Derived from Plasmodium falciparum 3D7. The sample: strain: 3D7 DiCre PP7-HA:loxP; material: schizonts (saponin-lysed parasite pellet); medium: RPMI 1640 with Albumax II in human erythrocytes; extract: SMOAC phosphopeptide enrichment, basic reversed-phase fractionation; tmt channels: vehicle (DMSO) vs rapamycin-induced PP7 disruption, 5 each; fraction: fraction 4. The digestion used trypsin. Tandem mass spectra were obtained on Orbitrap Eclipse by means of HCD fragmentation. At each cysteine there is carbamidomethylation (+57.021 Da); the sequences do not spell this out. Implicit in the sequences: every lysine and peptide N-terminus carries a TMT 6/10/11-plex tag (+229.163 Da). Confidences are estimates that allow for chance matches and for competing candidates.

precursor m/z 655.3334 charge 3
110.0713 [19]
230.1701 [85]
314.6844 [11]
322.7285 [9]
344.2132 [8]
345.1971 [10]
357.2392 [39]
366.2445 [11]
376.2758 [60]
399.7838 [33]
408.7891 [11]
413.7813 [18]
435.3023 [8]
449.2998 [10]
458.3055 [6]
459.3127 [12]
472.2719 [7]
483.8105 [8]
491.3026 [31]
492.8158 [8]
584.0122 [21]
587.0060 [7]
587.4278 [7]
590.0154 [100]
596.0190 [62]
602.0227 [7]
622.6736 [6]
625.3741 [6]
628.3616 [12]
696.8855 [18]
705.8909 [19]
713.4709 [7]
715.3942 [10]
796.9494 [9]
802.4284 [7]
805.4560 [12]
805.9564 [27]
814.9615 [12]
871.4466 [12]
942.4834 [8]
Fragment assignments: [(376.2758, "y1+ +K"), (491.3026, "y2+ +D"), (628.3616, "y3+ +H"), (314.6844, "y3++"), (715.3942, "y4+ +S"), (802.4284, "y5+ +S"), (587.4278, "b1+ +K"), (322.7285, "b2++ +G"), (871.4466, "y6-H3PO4+"), (942.4834, "y7-H3PO4+"), (713.4709, "b3-H3PO4+"), (357.2392, "b3-H3PO4++"), (413.7813, "b4-H3PO4++"), (449.2998, "b5-H3PO4++"), (622.6736, "parent-H3PO4+++"), (110.0713, "Imm-H"), (230.1701, "intact tag")]
Potential peptides:
- KGS(+79.97)IAS(+79.97)SSHDK - 0.55
- KGS(+79.97)IASS(+79.97)SHDK - 0.40
The peaks do not settle the modification site.
Protein match: CCAAT-box DNA binding protein subunit B (PF3D7_0618000, C6KT20)
Position in protein: 293-303
Precursor neutral mass: 1962.978 Da